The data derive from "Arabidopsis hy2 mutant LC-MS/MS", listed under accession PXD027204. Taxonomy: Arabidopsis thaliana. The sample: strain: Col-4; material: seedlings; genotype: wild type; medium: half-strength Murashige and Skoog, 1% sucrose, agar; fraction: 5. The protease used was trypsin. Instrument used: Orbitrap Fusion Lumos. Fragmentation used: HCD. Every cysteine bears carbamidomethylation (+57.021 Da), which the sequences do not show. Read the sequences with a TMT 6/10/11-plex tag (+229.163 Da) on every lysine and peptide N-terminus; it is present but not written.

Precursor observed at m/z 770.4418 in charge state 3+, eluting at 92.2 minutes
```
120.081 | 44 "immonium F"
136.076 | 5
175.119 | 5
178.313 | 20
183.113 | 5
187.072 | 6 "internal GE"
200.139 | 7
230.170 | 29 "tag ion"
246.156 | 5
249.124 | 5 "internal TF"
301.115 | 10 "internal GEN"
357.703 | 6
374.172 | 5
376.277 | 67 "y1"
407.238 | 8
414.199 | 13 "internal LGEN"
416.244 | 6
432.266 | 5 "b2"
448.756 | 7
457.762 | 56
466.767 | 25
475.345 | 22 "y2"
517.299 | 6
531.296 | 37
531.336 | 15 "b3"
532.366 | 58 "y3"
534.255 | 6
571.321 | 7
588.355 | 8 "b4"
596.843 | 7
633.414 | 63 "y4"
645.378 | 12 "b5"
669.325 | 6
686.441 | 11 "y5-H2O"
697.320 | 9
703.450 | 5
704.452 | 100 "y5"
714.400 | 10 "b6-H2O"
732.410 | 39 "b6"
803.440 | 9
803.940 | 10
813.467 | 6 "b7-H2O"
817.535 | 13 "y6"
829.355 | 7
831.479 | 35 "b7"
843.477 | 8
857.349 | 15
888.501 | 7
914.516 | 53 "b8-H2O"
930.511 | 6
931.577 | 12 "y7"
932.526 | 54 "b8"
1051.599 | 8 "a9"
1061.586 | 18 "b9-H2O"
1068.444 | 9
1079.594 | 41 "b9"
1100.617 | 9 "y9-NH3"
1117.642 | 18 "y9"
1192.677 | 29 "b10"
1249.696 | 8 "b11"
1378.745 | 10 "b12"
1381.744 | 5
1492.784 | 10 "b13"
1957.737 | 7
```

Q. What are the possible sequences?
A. TTVGGSVTFLGENIATGVK (99%)

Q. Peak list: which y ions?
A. y1, y2, y3, y4, y5, y6, y7 and y9.

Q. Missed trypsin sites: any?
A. No site was missed.

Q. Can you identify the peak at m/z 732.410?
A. The signal at m/z 732.410 corresponds to b6, namely the first 6 residues (TTVGGS), charge 1+.

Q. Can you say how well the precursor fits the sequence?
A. Expected m/z 770.4421; deviation -0.4 ppm.